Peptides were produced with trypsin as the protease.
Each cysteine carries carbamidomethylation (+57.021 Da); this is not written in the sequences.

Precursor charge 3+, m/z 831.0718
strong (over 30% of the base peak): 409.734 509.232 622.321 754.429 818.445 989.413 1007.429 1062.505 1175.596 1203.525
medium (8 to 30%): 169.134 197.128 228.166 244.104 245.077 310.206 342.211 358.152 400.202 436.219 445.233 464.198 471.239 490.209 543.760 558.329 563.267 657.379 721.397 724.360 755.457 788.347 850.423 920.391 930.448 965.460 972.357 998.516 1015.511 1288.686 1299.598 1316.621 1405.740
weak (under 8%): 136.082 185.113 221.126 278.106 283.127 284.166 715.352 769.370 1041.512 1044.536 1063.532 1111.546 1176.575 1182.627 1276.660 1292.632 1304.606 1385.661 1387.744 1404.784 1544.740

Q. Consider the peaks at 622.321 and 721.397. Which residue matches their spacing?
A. Observed 99.076, residue mass 99.068, matched to valine (V).

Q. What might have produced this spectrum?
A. YGGWVDQNSPVLLDEPVLGSM[+15.9949]AK - very strong, 99%

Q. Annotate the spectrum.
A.
m/z 169.134: internal PV-CO
m/z 197.128: internal PV
m/z 244.104: internal GW
m/z 245.077: internal DE
m/z 278.106: b3
m/z 284.166: internal SPV
m/z 400.202: internal GGWV
m/z 409.734: y8^2+
m/z 464.198: b4
m/z 471.239: internal LLDE
m/z 509.232: y5
m/z 558.329: y6-CH4SO
m/z 563.267: b5
m/z 622.321: y6
m/z 721.397: y7
m/z 788.347: b7-H2O
m/z 818.445: y8
m/z 920.391: b8
m/z 930.448: y9-NH3
m/z 989.413: b9-H2O
m/z 998.516: y10-CH4SO
m/z 1007.429: b9
m/z 1044.536: y10-H2O
m/z 1062.505: y10
m/z 1175.596: y11
m/z 1203.525: b11
m/z 1288.686: y12
m/z 1299.598: b12-NH3
m/z 1316.621: b12
m/z 1387.744: y13
m/z 1544.740: b14

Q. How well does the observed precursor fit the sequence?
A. Against the calculated m/z of 831.0773, the error is -6.6 ppm.